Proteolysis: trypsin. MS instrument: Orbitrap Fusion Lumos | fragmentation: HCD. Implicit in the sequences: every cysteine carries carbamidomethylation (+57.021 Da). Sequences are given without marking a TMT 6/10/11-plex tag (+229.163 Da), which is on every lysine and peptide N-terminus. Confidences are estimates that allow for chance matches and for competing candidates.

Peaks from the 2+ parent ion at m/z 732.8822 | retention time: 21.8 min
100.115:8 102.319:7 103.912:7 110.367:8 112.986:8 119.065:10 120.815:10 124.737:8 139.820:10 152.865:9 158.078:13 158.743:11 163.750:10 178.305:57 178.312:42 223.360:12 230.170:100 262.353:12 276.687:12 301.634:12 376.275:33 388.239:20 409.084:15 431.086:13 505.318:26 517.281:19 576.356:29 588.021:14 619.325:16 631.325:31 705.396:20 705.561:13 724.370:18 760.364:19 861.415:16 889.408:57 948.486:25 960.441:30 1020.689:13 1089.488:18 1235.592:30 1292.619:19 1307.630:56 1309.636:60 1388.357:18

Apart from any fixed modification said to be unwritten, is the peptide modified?
No reportable modification.

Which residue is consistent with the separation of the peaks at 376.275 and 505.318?
The residue matching the gap of 129.043 is glutamate (E), residue mass 129.043.

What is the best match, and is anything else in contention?
GTENEEAEK
Certainty: high

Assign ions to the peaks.
- 230.17: whole tag
- 376.28: y1+
- 388.24: b2+
- 505.32: y2+
- 517.28: b3+
- 576.36: y3+
- 631.33: b4+
- 705.40: y4+
- 724.37: p-NH3++
- 760.36: b5+
- 861.42: a6+
- 889.41: b6+
- 948.49: y6+
- 960.44: b7+
- 1089.49: b8+